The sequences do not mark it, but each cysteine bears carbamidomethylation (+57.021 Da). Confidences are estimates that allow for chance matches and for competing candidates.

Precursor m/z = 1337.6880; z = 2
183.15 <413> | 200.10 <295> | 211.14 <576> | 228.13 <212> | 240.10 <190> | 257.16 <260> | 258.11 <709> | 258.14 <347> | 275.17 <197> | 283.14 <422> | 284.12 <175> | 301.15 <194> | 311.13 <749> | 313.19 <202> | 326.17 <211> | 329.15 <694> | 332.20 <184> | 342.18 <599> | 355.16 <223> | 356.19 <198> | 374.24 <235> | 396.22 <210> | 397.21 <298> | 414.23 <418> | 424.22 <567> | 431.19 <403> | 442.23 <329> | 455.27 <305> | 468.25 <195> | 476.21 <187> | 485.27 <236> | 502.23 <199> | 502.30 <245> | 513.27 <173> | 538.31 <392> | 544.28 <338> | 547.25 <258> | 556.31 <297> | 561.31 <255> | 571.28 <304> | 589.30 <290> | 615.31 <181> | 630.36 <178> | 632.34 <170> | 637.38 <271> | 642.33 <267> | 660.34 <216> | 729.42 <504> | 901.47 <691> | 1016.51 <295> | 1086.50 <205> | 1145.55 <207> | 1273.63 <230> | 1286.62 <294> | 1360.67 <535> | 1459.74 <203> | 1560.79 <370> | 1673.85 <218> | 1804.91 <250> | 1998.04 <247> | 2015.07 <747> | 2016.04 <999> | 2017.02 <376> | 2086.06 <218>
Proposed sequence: EGAALFAPIMLTVSKEDGDVQQVQK [confident, 99%]
Modified residues: none; Elemental formula: C117H192N30O39S; Calculated mass: 2673.3684 Da; Error: -2.6 ppm; Neutral mass: 2673.361 Da; Residues whose order the peaks leave open: E1-A3, P8-I9, G18-D19, Q24-K25
Ions assigned:
183.15 <413> (internal-PI-CO) | 200.10 <295> (internal-GAA) | 211.14 <576> (internal-PI) | 228.13 <212> (internal-VQ) | 240.10 <190> (b3-H2O+) | 257.16 <260> (y2-H2O+) | 258.11 <709> (b3+) | 258.14 <347> (y2-NH3+) | 275.17 <197> (y2+) | 283.14 <422> (none) | 284.12 <175> (none) | 301.15 <194> (a4+) | 311.13 <749> (b4-H2O+) | 313.19 <202> (internal-GAAL) | 326.17 <211> (none) | 329.15 <694> (b4+) | 332.20 <184> (internal-ALF) | 342.18 <599> (internal-PIM) | 355.16 <223> (none) | 356.19 <198> (internal-VQQ) | 374.24 <235> (y3+) | 396.22 <210> (none) | 397.21 <298> (none) | 414.23 <418> (a5+) | 424.22 <567> (b5-H2O+) | 431.19 <403> (none) | 442.23 <329> (b5+) | 455.27 <305> (internal-PIML) | 468.25 <195> (none) | 476.21 <187> (none) | 485.27 <236> (y4-NH3+) | 502.23 <199> (none) | 502.30 <245> (y4+) | 513.27 <173> (none) | 538.31 <392> (none) | 544.28 <338> (none) | 547.25 <258> (none) | 556.31 <297> (none) | 561.31 <255> (a6+) | 571.28 <304> (b6-H2O+) | 589.30 <290> (b6+) | 615.31 <181> (none) | 630.36 <178> (y5+) | 632.34 <170> (a7+) | 637.38 <271> (none) | 642.33 <267> (b7-H2O+) | 660.34 <216> (b7+) | 729.42 <504> (y6+) | 901.47 <691> (y8+) | 1016.51 <295> (y9+) | 1086.50 <205> (none) | 1145.55 <207> (y10+) | 1273.63 <230> (y11+) | 1286.62 <294> (none) | 1360.67 <535> (y12+) | 1459.74 <203> (y13+) | 1560.79 <370> (y14+) | 1673.85 <218> (y15+) | 1804.91 <250> (y16+) | 1998.04 <247> (y18-NH3+) | 2015.07 <747> (y18+) | 2016.04 <999> (none) | 2017.02 <376> (none) | 2086.06 <218> (y19+)

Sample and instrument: The specimen is from Leishmania mexicana MHOM/GT/2001/U1103. Conditions of this sample: strain: MHOM/GT/2001/U1103 Cas9 T7; material: flagellar skeletons (axonemes) of promastigotes; genotype: parental (Cas9 T7); extract: detergent- and salt-insoluble flagellar skeleton fraction. Cleaved with trypsin. Acquisition: HCD on Q Exactive.